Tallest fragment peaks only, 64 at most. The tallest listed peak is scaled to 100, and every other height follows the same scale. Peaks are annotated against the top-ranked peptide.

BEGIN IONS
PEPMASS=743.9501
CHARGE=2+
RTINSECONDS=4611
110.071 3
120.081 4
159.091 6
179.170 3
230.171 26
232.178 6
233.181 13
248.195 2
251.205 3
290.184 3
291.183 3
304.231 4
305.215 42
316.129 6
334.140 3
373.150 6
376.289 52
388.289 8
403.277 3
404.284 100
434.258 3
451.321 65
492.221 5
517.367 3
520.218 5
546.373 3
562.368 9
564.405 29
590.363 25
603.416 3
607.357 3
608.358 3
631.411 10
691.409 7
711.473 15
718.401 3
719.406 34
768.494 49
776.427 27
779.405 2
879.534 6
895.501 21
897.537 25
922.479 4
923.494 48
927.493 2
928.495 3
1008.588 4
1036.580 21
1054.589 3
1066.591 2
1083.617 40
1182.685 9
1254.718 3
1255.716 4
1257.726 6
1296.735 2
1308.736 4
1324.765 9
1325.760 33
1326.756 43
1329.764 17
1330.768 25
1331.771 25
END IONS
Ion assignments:
451.32	y1+ +K(tmtpro)
564.41	y2+ +I
711.47	y3+ +F
768.49	y4+ +G
897.54	y5+ +E
1083.62	y6+ +W
404.28	b1+ +(tmtpro)-V
590.36	b2+ +W
719.41	b3+ +E
776.43	b4+ +G
923.49	b5+ +F
1036.58	b6+ +I
879.53	y5-H2O+
1066.59	y6-NH3+
376.29	a1+
562.37	a2+
691.41	a3+
895.50	a5+
1008.59	a6+
316.13	int WE
334.14	int EGF
373.15	int WEG
520.22	int WEGF
120.08	immonium F
159.09	immonium W
305.22	whole tag
Rank 1: (tmtpro)-VWEGFIK(tmtpro) - near certain, 99%
Modifications: a TMTpro tag on the N-terminus and a TMTpro tag on K7
Mass error: +1.1 ppm
Bond coverage: 6 of 6
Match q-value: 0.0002
From protein: Symplekin (SYMPK, Q92797)
Residues: 1034-1040
Observed mass: 1485.886 Da
Residues the ladder does not order: none

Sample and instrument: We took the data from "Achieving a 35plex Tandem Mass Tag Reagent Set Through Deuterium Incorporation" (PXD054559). The sample material stems from Homo sapiens. Recorded for this sample: material: cells. Protein digestion was performed with trypsin. Fragmented by HCD.